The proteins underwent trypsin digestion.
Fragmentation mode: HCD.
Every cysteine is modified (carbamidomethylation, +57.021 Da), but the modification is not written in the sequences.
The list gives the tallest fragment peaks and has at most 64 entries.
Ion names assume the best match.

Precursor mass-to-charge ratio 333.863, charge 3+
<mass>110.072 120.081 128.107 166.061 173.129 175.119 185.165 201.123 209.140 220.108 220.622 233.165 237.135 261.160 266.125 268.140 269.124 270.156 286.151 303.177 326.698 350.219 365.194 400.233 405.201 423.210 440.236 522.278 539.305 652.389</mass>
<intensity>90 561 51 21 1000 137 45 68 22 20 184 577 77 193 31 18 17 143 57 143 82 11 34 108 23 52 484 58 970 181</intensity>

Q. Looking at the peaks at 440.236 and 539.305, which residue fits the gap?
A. Between the peaks lies a gap of 99.069, matching valine (V), for which the residue mass is 99.068.

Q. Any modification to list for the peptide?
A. Modifications to report: none.

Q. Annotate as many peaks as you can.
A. 110.07 -> immonium H, 120.08 -> immonium F, 173.13 -> a_2, 175.12 -> y_1, 201.12 -> b_2, 209.14 -> internal-VH-CO, 220.62 -> y_3++, 233.17 -> internal-LF-CO, 237.14 -> internal-VH, 261.16 -> internal-LF, 266.13 -> internal-HQ, 270.16 -> y_4++, 286.15 -> y_2-NH3, 303.18 -> y_2, 326.70 -> y_5++, 350.22 -> internal-IVH, 365.19 -> internal-VHQ, 400.23 -> y_6++, 423.21 -> y_3-NH3, 440.24 -> y_3, 522.28 -> y_4-NH3, 539.31 -> y_4, 652.39 -> y_5

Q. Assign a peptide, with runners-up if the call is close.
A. SLFIVHQR
Certainty: confident

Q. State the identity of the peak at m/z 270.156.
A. m/z 270.156 is identified as y_4++, representing the last 4 residues (VHQR), charge 2+.

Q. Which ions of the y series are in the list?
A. y1, y2, y3, y4, y5 and y6.

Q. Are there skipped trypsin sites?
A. No missed sites.